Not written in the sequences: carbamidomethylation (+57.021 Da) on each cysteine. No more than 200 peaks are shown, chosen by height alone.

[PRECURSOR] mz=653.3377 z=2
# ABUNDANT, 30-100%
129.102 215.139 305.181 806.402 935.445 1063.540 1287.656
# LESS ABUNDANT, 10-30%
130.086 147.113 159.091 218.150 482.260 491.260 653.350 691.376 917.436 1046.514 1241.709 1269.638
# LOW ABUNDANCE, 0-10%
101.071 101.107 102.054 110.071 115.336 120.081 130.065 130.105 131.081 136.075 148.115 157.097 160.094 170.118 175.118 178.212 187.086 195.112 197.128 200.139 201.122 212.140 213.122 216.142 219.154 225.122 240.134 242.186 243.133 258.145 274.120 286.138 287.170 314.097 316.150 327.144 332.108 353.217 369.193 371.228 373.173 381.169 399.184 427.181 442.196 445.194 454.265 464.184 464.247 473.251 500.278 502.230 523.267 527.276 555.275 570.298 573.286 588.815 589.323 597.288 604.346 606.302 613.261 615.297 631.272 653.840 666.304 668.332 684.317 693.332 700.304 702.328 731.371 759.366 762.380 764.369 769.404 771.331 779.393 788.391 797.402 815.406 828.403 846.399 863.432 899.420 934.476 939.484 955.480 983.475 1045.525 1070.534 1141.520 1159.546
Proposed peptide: ELKEDSLWSAK [very high]
Modified residues: none
Explained intensity: 71%
Bonds covered: 10 of 10
Observed mass: 1304.661 Da
Residues the ladder does not order: none
Ion assignments: 147.113 = y1, 218.150 = y2, 305.181 = y3, 491.260 = y4, 604.346 = y5, 691.376 = y6, 806.402 = y7, 935.445 = y8, 1063.540 = y9, 588.815 = y10^2, 243.133 = b2, 371.228 = b3, 615.297 = b5, 702.328 = b6, 815.406 = b7, 129.102 = y1-H2O, 130.086 = y1-NH3, 200.139 = y2-H2O, 201.122 = y2-NH3, 287.170 = y3-H2O, 473.251 = y4-H2O, 788.391 = y7-H2O, 917.436 = y8-H2O, 1045.525 = y9-H2O, 1046.514 = y9-NH3, 523.267 = y9-H2O^2, 225.122 = b2-H2O, 353.217 = b3-H2O, 482.260 = b4-H2O, 597.288 = b5-H2O, 684.317 = b6-H2O, 797.402 = b7-H2O, 983.475 = b8-H2O, 102.054 = a1, 215.139 = a2, 240.134 = internal-KE-H2O, 242.186 = internal-LK, 258.145 = internal-KE, 274.120 = internal-WS, 314.097 = internal-EDS-H2O, 316.150 = internal-DSL, 332.108 = internal-EDS, 373.173 = internal-KED, 445.194 = internal-EDSL, 502.230 = internal-DSLW, 101.107 = imm K, 159.091 = imm W, 130.105 = y1-H2O M+1, 148.115 = y1 M+1, 160.094 = imm W M+1, 216.142 = a2 M+1, 219.154 = y2 M+1

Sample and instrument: The data also served to build spectral libraries for DIA and PRM assays of SARS-CoV-2 proteins. Digestion of the proteins employed trypsin. For these measurements the instrument was Orbitrap Fusion Lumos.